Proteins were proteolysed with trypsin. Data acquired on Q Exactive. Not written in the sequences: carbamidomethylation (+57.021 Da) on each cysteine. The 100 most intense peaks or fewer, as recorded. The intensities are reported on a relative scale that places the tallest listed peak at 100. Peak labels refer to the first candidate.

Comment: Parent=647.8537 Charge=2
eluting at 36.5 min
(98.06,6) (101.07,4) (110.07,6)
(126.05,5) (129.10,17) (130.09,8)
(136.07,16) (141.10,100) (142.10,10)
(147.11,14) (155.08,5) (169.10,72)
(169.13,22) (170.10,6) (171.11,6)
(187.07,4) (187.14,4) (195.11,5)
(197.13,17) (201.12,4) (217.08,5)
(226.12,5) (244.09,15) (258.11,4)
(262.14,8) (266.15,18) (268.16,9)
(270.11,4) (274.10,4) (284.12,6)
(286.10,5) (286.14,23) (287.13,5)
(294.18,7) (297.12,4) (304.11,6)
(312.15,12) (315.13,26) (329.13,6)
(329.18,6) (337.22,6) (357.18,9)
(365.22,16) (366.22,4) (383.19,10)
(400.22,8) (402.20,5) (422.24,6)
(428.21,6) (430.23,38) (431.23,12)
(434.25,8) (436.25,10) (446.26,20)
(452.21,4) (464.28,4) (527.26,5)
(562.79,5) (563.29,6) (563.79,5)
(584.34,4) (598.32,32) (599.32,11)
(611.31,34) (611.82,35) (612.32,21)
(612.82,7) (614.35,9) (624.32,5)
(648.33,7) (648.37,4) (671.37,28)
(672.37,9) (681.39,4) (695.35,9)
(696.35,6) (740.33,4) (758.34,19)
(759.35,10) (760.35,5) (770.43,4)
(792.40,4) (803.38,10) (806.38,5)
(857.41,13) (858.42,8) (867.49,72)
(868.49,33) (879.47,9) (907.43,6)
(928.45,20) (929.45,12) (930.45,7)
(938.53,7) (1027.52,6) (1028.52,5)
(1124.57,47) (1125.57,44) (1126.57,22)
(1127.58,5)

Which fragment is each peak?
mz,ion
147.11,y1
446.26,y4
614.35,y6
671.37,y7
770.43,y8
867.49,y9
434.25,y9++
938.53,y10
171.11,b2
286.14,b3
357.18,b4
428.21,b5
129.10,y1-H2O
130.09,y1-NH3
329.18,a4
400.22,a5
672.37,y7 isotope
868.49,y9 isotope

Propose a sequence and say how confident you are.
LGDAAPVGPAPTTK
Probability correct: 99%
Likely co-fragmented peptide: APPVAVCPAPADK (2+), giving b2 169.10, y2 262.14, b3 266.15, b4 365.22, y4 430.23, b5 436.25, y6 598.32, b7 695.35, y7 758.34, b8 792.40, y8 857.41, y9 928.45, y10 1027.52, y11 1124.57